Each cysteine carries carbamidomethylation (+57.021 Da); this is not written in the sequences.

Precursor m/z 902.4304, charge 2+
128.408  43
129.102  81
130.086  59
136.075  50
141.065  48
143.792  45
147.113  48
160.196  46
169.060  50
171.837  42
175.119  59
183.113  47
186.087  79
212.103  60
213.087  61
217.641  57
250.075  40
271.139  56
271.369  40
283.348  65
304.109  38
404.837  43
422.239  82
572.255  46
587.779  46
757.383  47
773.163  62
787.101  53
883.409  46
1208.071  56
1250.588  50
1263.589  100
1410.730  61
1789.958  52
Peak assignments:
- y10, 1263.589
- y3, 422.239
- y1-H2O, 129.102
- y1-NH3, 130.086
- b3, 271.139
- y1, 147.113
- y6, 757.383
First choice: AAQGNVTEEFSTFFQK
Probability: 90%
Modifications: none; Precursor mass error: -0.7 ppm; Share of listed intensity explained: 25%; Measured neutral mass: 1802.846 Da

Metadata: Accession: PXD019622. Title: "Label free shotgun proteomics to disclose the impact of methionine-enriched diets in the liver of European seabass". Source organism: Dicentrarchus labrax. Experimental condition: material: liver; time: 85 days of feeding. Protease used: trypsin. MS used: Q Exactive.